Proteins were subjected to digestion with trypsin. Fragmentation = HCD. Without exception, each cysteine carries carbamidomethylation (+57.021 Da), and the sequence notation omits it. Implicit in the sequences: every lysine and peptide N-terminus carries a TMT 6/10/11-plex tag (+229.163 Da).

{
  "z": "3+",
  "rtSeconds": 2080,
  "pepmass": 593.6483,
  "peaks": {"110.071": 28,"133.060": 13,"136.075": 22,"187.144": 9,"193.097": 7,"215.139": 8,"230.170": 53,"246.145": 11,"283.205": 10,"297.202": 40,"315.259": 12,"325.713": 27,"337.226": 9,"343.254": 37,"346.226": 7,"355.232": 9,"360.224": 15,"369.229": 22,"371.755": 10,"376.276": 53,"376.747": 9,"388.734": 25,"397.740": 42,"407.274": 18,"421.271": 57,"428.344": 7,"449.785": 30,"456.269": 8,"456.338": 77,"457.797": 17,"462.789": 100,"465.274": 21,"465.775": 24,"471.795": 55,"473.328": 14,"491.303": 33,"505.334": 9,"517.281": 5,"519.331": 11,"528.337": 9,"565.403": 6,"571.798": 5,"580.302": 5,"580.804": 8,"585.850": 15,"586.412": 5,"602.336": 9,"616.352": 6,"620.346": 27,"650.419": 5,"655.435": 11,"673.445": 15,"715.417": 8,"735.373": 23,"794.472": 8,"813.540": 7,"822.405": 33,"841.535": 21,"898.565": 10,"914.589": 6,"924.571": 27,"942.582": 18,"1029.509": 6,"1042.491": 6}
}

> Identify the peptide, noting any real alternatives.
IIHGSGYSDEDK, firm, 99%

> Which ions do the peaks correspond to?
imm. H 110.071; imm. Y 136.075; intact tag 230.170; b3²⁺ 297.202; a1 315.259; b4²⁺ 325.713; b1 343.254; b5-H2O²⁺ 360.224; b5²⁺ 369.229; y1 376.276; b6-H2O²⁺ 388.734; b6²⁺ 397.740; a2 428.344; b2 456.338; y2 491.303; a3 565.403; b9²⁺ 580.302; b9²⁺ isotope 580.804; y3-H2O 602.336; y3 620.346; b4 650.419; y4 735.373; b6 794.472; y5 822.405; y7 1042.491